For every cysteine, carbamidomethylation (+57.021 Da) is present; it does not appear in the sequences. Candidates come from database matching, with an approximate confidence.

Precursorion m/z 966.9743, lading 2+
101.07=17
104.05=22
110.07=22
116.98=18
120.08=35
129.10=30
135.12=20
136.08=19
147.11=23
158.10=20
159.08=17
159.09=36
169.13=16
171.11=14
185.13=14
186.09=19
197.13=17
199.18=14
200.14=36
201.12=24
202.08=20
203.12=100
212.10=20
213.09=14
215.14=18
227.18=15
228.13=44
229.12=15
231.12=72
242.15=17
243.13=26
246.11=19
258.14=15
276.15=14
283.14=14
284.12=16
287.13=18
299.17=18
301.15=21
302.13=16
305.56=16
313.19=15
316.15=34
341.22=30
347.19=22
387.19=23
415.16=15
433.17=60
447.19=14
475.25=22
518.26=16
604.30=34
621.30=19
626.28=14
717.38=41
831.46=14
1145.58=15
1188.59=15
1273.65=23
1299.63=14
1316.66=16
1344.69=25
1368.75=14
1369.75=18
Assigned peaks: 147.11 -> y1+ | 276.15 -> y2+ | 347.19 -> y3+ | 475.25 -> y4+ | 604.30 -> y5+ | 717.38 -> y6+ | 1188.59 -> y9+ | 1316.66 -> y11+ | 231.12 -> b2+ | 433.17 -> b4+ | 129.10 -> y1-H2O+ | 258.14 -> y2-H2O+ | 1299.63 -> y11-NH3+ | 415.16 -> b4-H2O+ | 203.12 -> a2+ | 242.15 -> IAG internal | 284.12 -> VSD-H2O internal | 302.13 -> VSD internal | 313.19 -> IAGA internal | 316.15 -> SDI internal | 387.19 -> SDIA internal | 101.07 -> Imm-Q | 104.05 -> Imm-M | 159.09 -> Imm-W
Top hit: MVSDIAGAWQR[Deamidated]LEQAEK
Estimated confidence: 90%
PTMs: citrullination on R11
Chemical formula: C83H133N23O28S
Monoisotopic mass: 1931.9411 Da
Bond coverage: 10 of 16
Protein: Alpha-actinin-2 (Actn2, Q9JI91)
Organism: Mus musculus

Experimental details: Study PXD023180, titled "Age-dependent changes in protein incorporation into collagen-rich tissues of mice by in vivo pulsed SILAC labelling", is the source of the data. Sample source (organism): Mus musculus. Experimental condition: treatment: pulsed SILAC heavy lysine diet. Protease used: trypsin. The fragmentation method was HCD.